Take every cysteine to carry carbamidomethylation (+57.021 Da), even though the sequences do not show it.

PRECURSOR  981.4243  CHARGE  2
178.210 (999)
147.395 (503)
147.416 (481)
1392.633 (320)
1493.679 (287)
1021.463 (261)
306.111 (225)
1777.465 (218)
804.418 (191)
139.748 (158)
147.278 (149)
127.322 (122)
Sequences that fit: {"SAM[+15.9949]YTELETHYEESQK": "90%"}
Formula: C83H124N20O33S
Explained intensity: 28%
Bonds covered: 4 of 15
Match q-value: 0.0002
Ion assignments: y8 = 1021.463, y11 = 1392.633, y12 = 1493.679, b3 = 306.111

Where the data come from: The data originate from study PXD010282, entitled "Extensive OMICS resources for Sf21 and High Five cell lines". The study's record names Spodoptera frugiperda and Trichoplusia ni. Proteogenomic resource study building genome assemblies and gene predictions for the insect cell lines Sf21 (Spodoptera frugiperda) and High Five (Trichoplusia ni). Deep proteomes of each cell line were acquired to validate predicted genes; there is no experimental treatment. Experimental condition: strain: High Five; material: cells; extract: tryptic peptides, high pH reversed-phase prefractionated; method: MaxQuant Andromeda peak list, HCD FTMS. Protease used: trypsin. The peak lists were processed by MaxQuant, which moves fragments of known charge to their 1+ m/z.